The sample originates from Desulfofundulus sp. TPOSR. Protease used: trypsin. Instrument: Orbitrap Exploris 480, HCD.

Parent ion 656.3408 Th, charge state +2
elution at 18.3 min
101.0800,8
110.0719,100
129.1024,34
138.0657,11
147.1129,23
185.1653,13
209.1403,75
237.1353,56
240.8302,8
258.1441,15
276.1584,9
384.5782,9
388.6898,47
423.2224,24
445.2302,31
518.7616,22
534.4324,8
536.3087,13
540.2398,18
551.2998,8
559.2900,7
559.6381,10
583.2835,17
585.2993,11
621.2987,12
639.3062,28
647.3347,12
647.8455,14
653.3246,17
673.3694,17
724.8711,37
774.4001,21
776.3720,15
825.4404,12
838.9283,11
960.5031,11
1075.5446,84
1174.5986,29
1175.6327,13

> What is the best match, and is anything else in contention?
HVDSTVHLFEK 99%

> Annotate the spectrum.
imm. H at 110.0719; y1-H2O at 129.1024; y1 at 147.1129; a2 at 209.1403; b2 at 237.1353; y2-H2O at 258.1441; y2 at 276.1584; b7^2+ at 388.6898; y3 at 423.2224; b8^2+ at 445.2302; b9^2+ at 518.7616; y4 at 536.3087; b5 at 540.2398; b10^2+ at 583.2835; b6-H2O at 621.2987; b6 at 639.3062; precursor-H2O^2+ at 647.3347; y5 at 673.3694; b7 at 776.3720; y8 at 960.5031; y9 at 1075.5446; y10 at 1174.5986

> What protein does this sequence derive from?
Adenylyl-sulfate reductase subunit alpha (aprA, A0A6N7ITY8, Desulfofundulus thermobenzoicus), residues 100 to 110 (shared; other genes: 2).

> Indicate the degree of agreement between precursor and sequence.
Theoretical m/z 656.3382; mass error +3.9 ppm.